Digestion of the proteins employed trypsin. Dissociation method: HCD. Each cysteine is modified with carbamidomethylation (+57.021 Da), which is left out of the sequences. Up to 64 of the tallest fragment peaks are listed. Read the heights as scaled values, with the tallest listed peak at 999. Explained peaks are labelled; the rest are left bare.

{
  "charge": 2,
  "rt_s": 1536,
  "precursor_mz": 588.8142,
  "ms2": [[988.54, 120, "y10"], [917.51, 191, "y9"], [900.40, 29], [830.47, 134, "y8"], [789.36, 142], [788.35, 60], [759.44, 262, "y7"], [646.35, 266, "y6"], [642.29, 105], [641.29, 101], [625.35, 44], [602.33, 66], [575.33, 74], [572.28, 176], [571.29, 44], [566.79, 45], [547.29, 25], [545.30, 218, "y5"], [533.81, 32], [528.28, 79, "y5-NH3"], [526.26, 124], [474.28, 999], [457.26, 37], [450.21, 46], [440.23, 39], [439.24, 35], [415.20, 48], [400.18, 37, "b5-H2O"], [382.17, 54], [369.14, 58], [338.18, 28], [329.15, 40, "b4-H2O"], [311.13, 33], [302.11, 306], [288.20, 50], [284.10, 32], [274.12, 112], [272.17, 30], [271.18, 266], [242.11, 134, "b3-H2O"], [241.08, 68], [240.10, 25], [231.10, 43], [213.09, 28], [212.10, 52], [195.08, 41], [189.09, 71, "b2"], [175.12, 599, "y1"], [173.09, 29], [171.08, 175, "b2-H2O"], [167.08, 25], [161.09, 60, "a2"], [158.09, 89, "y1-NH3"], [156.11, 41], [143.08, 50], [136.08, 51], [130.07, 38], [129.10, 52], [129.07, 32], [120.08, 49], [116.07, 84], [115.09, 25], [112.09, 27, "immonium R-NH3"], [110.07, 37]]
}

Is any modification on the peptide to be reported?
None to report.

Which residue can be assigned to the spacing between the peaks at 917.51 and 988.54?
A residue mass of 71.04, that of alanine (A), matches the observed gap of 71.03.

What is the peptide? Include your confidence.
STASAITPSVSR
Reliability: secure, 99%

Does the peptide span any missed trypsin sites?
Zero.

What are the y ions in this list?
y1, y5, y6, y7, y8, y9 and y10.

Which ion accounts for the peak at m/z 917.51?
That's y9 at m/z 917.51, in other words the last 9 residues (SAITPSVSR), charge 1+.